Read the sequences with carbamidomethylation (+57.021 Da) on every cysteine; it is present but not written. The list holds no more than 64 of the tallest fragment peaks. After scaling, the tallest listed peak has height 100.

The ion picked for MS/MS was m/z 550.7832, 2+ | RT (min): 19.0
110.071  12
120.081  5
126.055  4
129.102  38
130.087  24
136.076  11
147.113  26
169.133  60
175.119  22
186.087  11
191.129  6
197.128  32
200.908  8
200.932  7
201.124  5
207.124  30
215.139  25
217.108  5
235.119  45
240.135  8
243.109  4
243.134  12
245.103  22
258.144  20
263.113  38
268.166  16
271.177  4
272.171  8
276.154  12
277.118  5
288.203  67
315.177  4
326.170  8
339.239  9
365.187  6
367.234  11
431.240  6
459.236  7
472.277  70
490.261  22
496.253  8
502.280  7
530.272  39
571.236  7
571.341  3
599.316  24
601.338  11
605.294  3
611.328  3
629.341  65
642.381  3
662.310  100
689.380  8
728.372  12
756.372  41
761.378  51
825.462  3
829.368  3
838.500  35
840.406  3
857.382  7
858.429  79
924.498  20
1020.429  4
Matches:
#1 LEPVGDSDLR [confident, 99%]
Error: +0.8 ppm; Bonds covered: 7 of 9; Protein match: Titin (LOC551259, A0A7M7ML53); Position in protein: 6112-6121; Protein's organism: Apis mellifera
Matched peaks: {"175.119": "y1", "215.139": "a2", "243.134": "b2", "271.177": "y2-NH3", "288.203": "y2", "326.170": "int(EPV)", "490.261": "y4", "571.236": "int(PVGDSD)", "605.294": "y5", "662.310": "y6", "761.378": "y7", "858.429": "y8"}

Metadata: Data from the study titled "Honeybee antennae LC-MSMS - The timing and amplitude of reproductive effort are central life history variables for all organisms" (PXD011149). The sample was sourced from Apis mellifera. Enzyme used for proteolysis: trypsin. What were the spectra measured on? Q Exactive.